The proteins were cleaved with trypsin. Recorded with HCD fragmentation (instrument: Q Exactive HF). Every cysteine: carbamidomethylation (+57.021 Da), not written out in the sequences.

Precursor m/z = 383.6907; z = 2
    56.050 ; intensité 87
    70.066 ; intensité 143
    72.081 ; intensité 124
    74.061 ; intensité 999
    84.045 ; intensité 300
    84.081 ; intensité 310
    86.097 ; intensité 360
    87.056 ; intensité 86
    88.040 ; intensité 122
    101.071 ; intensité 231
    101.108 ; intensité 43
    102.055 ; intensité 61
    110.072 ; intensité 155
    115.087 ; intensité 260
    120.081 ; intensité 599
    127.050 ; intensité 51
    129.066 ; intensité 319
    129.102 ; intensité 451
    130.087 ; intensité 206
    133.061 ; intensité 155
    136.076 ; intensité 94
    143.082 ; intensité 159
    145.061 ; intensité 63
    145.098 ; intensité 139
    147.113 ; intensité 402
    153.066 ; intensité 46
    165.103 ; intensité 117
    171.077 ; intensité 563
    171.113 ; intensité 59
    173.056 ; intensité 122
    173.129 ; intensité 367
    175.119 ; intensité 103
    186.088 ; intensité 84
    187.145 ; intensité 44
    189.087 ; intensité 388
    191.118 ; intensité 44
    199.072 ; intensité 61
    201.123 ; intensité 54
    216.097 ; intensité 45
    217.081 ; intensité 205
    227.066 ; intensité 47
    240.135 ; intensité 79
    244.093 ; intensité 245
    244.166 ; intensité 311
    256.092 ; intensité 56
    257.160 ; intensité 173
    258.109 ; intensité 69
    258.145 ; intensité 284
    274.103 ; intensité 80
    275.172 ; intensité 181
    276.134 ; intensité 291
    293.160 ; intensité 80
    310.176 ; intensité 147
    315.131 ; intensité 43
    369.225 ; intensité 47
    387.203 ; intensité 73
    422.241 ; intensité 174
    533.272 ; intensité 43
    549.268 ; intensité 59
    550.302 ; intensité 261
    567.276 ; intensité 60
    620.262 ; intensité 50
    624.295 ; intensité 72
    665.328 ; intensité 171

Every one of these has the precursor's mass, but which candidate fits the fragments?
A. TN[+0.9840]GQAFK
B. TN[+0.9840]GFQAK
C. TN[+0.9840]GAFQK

Select C (TN[+0.9840]GAFQK). Matched b and y ions stand at 6 for A, 6 for B and 8 for C.

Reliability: near certain
Matched peaks: 74.061 a(1)+, 120.081 Imm-F, 129.102 y(1)-H2O+, 147.113 y(1)+, 189.087 a(2)+, 84.081 Imm-K-NH3, 84.045 Imm-Q-NH3, 276.134 internal-GAF, 258.145 y(2)-NH3+, 550.302 y(5)+, 244.093 internal-N[+0.9840]GA, 101.071 Imm-Q, 130.087 y(1)-NH3+, 217.081 b(2)+, 275.172 y(2)+, 422.241 y(3)+, 257.160 y(2)-H2O+, 665.328 y(6)+, 274.103 b(3)+, 199.072 b(2)-H2O+, 256.092 b(3)-H2O+, 620.262 b(6)+, 533.272 y(5)-NH3+, 101.108 Imm-K